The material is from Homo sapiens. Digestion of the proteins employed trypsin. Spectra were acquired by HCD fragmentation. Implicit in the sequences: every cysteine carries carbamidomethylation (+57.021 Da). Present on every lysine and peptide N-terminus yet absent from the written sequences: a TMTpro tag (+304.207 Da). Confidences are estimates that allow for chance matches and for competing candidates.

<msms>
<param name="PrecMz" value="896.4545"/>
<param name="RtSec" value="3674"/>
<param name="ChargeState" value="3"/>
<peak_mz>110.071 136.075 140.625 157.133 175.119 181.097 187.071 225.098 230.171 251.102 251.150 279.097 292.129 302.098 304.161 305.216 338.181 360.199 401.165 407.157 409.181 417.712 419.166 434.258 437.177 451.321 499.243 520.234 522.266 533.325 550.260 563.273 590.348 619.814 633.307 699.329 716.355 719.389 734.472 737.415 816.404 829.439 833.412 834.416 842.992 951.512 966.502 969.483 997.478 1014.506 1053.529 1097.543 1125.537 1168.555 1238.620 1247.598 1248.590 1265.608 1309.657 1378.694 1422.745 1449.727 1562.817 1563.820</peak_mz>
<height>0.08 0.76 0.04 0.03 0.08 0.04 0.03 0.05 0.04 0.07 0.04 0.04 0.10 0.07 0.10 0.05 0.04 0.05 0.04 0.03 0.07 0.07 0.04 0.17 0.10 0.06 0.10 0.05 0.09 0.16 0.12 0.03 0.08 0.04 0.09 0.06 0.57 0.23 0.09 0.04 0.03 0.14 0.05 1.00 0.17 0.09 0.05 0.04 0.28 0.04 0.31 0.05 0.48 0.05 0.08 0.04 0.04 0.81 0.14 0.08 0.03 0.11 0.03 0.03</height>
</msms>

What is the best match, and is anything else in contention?
EVGEDYQIAIPDSHLPVSEER
ID confidence: very strong

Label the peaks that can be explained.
{"b5": 834.416, "y11": 1265.608, "imm(Y)": 136.075, "y6": 716.355, "b7": 1125.537, "y9": 1053.529, "b6": 997.478, "b4": 719.389, "b1": 434.258, "b2": 533.325, "y7": 829.439, "b9": 1309.657, "int(PDSHL)": 550.260, "y13": 1449.727, "y2": 304.161, "int(PDSH)": 437.177, "int(YQ)": 292.129, "y11^2": 633.307, "b8": 1238.620, "imm(H)": 110.071, "b3": 590.348, "y1": 175.119, "y12": 1378.694, "int(DY-CO)": 251.102, "int(GED)": 302.098, "y6-NH3": 699.329, "y10": 1168.555, "tag ion": 305.216, "y8": 966.502, "int(SH)": 225.098, "y4": 520.234, "a7": 1097.543, "y11-NH3": 1248.590, "int(VGED)": 401.165, "int(DY)": 279.097, "a6": 969.483, "y11-H2O": 1247.598, "int(HL)": 251.150, "int(SHL)": 338.181, "b5-H2O": 816.404, "int(GE)": 187.071, "b10": 1422.745, "y14+i": 1563.820, "y14": 1562.817, "int(DYQ)": 407.157}